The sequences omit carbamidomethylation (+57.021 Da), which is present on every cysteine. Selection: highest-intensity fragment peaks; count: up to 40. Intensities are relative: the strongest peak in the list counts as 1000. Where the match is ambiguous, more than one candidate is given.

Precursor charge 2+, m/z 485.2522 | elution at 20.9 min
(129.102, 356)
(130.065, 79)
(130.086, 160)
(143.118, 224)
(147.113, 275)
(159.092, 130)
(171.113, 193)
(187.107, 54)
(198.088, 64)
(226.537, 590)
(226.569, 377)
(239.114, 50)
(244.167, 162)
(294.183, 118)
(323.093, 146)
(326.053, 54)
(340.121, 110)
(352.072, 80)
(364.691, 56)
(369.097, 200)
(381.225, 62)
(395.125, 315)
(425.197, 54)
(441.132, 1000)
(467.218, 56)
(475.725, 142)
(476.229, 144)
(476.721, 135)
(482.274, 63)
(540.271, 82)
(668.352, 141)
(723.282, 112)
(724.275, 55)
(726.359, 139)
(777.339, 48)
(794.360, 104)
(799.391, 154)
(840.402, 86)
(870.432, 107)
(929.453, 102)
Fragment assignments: 147.113: y1 | 244.167: y2 | 381.225: y3 | 482.274: y4 | 668.352: y5 | 799.391: y6 | 870.432: y7 | 171.113: b2 | 129.102: y1-H2O | 130.086: y1-NH3 | 143.118: a2 | 159.092: immonium W
Assignment: VAMWTHPK [secure, 99%]
Elemental formula: C45H68N12O10S
Calculated monoisotopic mass: 968.4902 Da
Share of listed intensity explained: 31%
Backbone bonds with an ion: 7 of 7
Residues whose order the peaks leave open: none

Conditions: Sampled organism(s): Fomitopsis pinicola. The digesting enzyme was trypsin. The instrument was Orbitrap Exploris 480.